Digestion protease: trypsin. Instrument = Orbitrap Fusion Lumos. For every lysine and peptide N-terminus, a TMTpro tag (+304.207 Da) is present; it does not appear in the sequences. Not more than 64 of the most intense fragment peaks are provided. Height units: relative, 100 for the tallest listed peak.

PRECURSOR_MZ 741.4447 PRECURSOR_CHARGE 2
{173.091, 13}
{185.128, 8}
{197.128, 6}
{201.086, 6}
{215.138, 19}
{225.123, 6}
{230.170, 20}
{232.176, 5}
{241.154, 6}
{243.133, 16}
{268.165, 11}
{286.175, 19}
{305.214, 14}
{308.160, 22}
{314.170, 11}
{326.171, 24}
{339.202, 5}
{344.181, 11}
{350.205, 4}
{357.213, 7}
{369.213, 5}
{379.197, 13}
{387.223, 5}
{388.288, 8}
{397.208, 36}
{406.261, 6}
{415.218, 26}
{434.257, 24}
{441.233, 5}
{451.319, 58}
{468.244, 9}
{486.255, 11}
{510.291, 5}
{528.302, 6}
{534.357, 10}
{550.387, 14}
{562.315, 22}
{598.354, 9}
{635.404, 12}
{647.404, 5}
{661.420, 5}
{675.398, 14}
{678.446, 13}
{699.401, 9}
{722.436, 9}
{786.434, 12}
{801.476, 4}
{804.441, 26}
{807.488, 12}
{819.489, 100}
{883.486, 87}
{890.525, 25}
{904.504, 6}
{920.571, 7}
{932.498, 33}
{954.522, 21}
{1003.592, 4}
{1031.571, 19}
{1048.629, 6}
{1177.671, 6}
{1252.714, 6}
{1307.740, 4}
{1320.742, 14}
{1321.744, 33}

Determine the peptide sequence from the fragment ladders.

At charge 2+, a precursor m/z of 741.4447 gives a neutral mass of 1480.875 Da.

The y series goes from the C-terminus, and its starting value is water plus a proton (19.018):
y1 451.319: +432.301 = K(+304.21)
y2 550.387: +99.068 = V
y3 678.446: +128.059 = Q
y4 807.488: +129.042 = E
y5 920.571: +113.083 = L/I
y6 1048.629: +128.058 = Q
Remainder from the last y ion to MH+: 433.25 = E with the terminal +304.21

b ladder, starting at 1.007 for a proton, read from the N-terminus:
b1 434.257: +433.250 = E with the terminal +304.21
b2 562.315: +128.058 = Q
b3 675.398: +113.083 = L/I
b4 804.441: +129.043 = E
b5 932.498: +128.057 = Q
b6 1031.571: +99.073 = V
Delta (MH+ - H2O - last b): 432.30 = K(+304.21)

Record: peptide EQLEQVK, matched; mass 1480.875 Da, calculated. The masses do not tell L from I, so that choice is not read from the ladders.

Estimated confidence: very strong, 99%
Peak annotations:
- cleaved tag, 305.214
- a1, 406.261
- b1, 434.257
- y1, 451.319
- y2, 550.387
- b2, 562.315
- a3, 647.404
- y3-NH3, 661.420
- b3, 675.398
- y3, 678.446
- b4-H2O, 786.434
- b4, 804.441
- y4, 807.488
- a5, 904.504
- y5, 920.571
- b5, 932.498
- b6, 1031.571
- y6, 1048.629